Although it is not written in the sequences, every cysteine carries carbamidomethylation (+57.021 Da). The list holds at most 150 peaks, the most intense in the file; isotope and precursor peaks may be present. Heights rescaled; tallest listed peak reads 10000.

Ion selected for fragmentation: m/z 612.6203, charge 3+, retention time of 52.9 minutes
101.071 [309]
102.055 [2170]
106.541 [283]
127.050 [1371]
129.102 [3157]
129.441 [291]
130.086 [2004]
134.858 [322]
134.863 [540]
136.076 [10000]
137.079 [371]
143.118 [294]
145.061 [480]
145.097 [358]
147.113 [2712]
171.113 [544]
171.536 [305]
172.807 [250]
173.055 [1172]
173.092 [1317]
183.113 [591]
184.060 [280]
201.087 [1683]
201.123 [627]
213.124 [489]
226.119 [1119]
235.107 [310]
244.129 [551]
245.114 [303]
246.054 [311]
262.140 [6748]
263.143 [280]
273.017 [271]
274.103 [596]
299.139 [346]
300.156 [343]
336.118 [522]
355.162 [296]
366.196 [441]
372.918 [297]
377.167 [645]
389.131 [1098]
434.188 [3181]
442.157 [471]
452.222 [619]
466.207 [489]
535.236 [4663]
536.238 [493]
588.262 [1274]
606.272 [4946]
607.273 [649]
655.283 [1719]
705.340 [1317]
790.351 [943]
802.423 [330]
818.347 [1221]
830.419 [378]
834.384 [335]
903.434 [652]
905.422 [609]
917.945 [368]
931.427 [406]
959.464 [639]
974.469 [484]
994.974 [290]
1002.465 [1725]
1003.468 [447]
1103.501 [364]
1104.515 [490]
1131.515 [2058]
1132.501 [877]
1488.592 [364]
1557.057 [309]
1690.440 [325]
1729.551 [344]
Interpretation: GDYYRYLAEVATGDDK, very strong, 99%
Intensity explained: 81% | From protein: 14-3-3 protein sigma (Sfn, O70456) | Organism: Mus musculus | Precursor neutral mass: 1834.839 Da | Stretches of unproven order: G1-D2, Y4-R5
Identified fragments:
y1: 147.113
y2: 262.140
y3: 377.167
y4: 434.188
y5: 535.236
y6: 606.272
y7: 705.340
y8: 834.384
y9: 905.422
b2: 173.055
b3: 336.118
b5: 655.283
b6: 818.347
b7: 931.427
b8: 1002.465
b9: 1131.515
y1-H2O: 129.102
y1-NH3: 130.086
y2-H2O: 244.129
y2-NH3: 245.114
y6-H2O: 588.262
a2: 145.061
a6: 790.351
a7: 903.434
a8: 974.469
internal-VA-CO: 143.118
internal-AT-CO: 145.097
internal-VA: 171.113
internal-AT: 173.092
internal-AE: 201.087
internal-TGD: 274.103
internal-AEV: 300.156
internal-TGDD: 389.131
internal-DYY: 442.157
Imm-E: 102.055
Imm-Y: 136.076
Imm-Y M+1: 137.079
y2 M+1: 263.143
y5 M+1: 536.238
y6 M+1: 607.273
b8 M+1: 1003.468

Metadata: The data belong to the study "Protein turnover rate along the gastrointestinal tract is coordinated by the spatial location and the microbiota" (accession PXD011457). The origin of the sample is Mus musculus. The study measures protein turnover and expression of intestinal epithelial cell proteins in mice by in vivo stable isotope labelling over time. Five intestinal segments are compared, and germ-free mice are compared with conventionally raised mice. Sample conditions: treatment: germ-free. enzyme=trypsin. Fragment ions were generated by HCD.